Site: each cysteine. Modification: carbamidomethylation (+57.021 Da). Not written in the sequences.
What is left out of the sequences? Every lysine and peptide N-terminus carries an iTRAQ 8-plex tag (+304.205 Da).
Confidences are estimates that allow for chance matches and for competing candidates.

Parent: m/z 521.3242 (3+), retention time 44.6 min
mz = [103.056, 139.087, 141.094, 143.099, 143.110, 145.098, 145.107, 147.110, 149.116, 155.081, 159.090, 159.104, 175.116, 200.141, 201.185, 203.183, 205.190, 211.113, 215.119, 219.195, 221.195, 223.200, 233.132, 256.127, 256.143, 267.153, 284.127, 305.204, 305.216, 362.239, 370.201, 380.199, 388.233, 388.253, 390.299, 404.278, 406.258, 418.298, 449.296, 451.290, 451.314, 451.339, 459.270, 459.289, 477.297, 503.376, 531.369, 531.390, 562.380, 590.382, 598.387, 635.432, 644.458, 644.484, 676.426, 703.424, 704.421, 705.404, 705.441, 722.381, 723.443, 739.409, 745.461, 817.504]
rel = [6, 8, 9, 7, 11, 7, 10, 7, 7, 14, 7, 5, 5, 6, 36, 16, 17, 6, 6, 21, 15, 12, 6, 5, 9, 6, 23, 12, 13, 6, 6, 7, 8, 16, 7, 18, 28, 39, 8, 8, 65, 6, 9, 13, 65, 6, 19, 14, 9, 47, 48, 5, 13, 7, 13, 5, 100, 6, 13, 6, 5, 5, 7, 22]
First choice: TALNLFFK (99%)
Molecular formula: C61[13C]14H120N16[15N]2O17; Monoisotopic mass: 1560.9489 Da; Precursor error: +1.2 ppm; Share of listed intensity explained: 44%; Bond coverage: 7 of 7; Organism: Felis catus; Observed mass: 1560.951 Da; Residues the ladder does not order: none
Fragment assignments: 406.258 [b1], 449.296 [a2], 451.314 [y1], 459.289 [b2-18], 477.297 [b2], 562.380 [a3], 590.382 [b3], 598.387 [y2], 676.426 [a4], 704.421 [b4], 745.461 [y3], 817.504 [b5]

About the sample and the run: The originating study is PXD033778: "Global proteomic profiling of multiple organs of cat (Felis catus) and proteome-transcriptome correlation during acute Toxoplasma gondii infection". Source organism: Felis catus. Recorded for this sample: time: 7 days post-infection. Proteolysis was carried out with trypsin. The peptides were measured on TripleTOF 5600.